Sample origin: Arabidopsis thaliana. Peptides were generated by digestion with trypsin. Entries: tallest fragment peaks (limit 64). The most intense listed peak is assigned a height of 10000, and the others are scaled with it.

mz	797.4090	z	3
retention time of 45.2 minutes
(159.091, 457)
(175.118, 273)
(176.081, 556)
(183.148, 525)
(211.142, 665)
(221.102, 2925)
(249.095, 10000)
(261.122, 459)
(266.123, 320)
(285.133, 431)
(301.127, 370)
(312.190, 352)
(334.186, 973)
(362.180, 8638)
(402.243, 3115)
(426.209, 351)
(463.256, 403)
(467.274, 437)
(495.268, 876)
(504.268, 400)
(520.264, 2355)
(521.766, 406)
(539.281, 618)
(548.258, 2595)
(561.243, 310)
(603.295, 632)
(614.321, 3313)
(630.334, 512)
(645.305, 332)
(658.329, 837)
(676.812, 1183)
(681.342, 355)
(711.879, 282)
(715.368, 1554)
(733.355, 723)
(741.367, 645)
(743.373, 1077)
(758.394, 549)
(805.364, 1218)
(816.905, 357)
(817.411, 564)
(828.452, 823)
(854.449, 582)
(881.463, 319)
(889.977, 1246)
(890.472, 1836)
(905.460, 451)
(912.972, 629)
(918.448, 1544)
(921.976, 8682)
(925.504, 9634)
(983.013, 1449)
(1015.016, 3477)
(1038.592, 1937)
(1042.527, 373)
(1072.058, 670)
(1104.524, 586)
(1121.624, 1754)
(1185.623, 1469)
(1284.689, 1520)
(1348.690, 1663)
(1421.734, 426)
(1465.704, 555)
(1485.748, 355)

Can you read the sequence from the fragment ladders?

The neutral mass is 2389.205 Da for the 3+ precursor at m/z 797.4090.

y series, C-terminal residue first, counted from water plus a proton (19.018):
y1 175.118: +156.100 = R
y? 402.243: +227.125 = a gap that could be A + R, or L/I + N, or Q + V
y? 614.321: +212.078 = a gap that could be D + P
y? 715.368: +101.047 = T
y? 828.452: +113.084 = L/I
y? 925.504: +97.052 = P
y? 1038.592: +113.088 = L/I
y? 1185.623: +147.031 = M(+15.99)
y? 1348.690: +163.067 = Y
y? 1485.748: +137.058 = H
Remaining mass between the last y ion and MH+: 904.46 = unidentified residues

The b-ion series, read from the N-terminus, with a start of 1.007 (one proton):
b2 249.095: +248.088 = a gap that could be M(+15.99) + T
b3 362.180: +113.085 = L/I
b4 548.258: +186.078 = W
b5 645.305: +97.047 = P
b6 758.394: +113.089 = L/I
b7 905.460: +147.066 = F
b8 1042.527: +137.067 = H
b? 1465.704: +423.177 = unidentified residues

These steps get as far as (248.088 Da)LWPLFHYM[Oxidation]LPLT(212.078 Da)(227.125 Da)R, leaving the gaps open. L stands for leucine or isoleucine, which have the same mass.

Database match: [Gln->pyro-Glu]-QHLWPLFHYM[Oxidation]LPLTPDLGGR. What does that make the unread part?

248.088 Da is [Gln->pyro-Glu]-QH, whose residues add up to 248.091.
212.078 Da is PD, whose residues add up to 212.080.
227.125 Da is LGG, whose residues add up to 227.127.
Its calculated mass is 2389.204 Da, and the precursor gives 2389.205.

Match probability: 99%
Ion assignments: 159.091 immonium W | 175.118 y1 | 183.148 internal-PL-CO | 211.142 internal-PL | 221.102 a2 | 249.095 b2 | 266.123 b4-NH3(2+) | 285.133 internal-FH | 301.127 internal-HY | 312.190 internal-PLT | 334.186 a3 | 362.180 b3 | 402.243 y4 | 463.256 y9(2+) | 495.268 internal-PLFH | 520.264 a4 | 521.766 b8(2+) | 548.258 b4 | 561.243 internal-HYM[Oxidation]L | 603.295 b9(2+) | 614.321 y6 | 645.305 b5 | 658.329 internal-PLFHY | 676.812 b10(2+) | 715.368 y7 | 733.355 b11(2+) | 741.367 b6-NH3 | 743.373 y13(2+) | 758.394 b6 | 805.364 internal-PLFHYM[Oxidation] | 816.905 y14(2+) | 817.411 y14(2+) isotope | 828.452 y8 | 889.977 y16-CH4SO(2+) | 890.472 y16-CH4SO(2+) isotope | 905.460 b7 | 912.972 y16-H2O(2+) | 921.976 y16(2+) | 925.504 y9 | 983.013 y17-CH4SO(2+) | 1015.016 y17(2+) | 1038.592 y10 | 1042.527 b8 | 1121.624 y11-CH4SO | 1185.623 y11 | 1284.689 y12-CH4SO | 1348.690 y12 | 1465.704 b11 | 1485.748 y13